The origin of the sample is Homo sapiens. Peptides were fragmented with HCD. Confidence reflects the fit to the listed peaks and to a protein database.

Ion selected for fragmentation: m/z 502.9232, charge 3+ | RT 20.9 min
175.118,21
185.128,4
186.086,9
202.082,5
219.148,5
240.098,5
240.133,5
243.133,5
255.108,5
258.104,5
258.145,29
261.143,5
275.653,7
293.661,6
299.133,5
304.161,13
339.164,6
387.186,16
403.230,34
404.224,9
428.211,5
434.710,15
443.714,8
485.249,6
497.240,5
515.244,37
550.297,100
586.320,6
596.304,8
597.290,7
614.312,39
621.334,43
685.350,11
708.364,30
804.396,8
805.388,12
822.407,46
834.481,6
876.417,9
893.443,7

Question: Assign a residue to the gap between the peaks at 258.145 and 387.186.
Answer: The spacing of 129.041 matches glutamate (E), whose residue mass is 129.043.

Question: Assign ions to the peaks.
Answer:
m/z 175.118: y1 +R
m/z 304.161: y2 +E
m/z 403.230: y3 +V
m/z 550.297: y4 +F
m/z 275.653: y4^2+
m/z 621.334: y5 +A
m/z 708.364: y6 +S
m/z 822.407: y7 +N
m/z 893.443: y8 +A
m/z 258.145: b2 +[+42.0106]-SK
m/z 387.186: b3 +E
m/z 515.244: b4 +Q
m/z 614.312: b5 +V
m/z 685.350: b6 +A
m/z 443.714: b8^2+ +NS
m/z 804.396: y7-H2O
m/z 805.388: y7-NH3
m/z 876.417: y8-NH3
m/z 240.133: b2-H2O
m/z 596.304: b5-H2O
m/z 597.290: b5-NH3
m/z 434.710: b8-H2O^2+
m/z 586.320: a5
m/z 186.086: internal-AN
m/z 202.082: internal-NS
m/z 428.211: internal-EQVA

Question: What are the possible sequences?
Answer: [+42.0106]-SKEQVANSAFVER (0.99)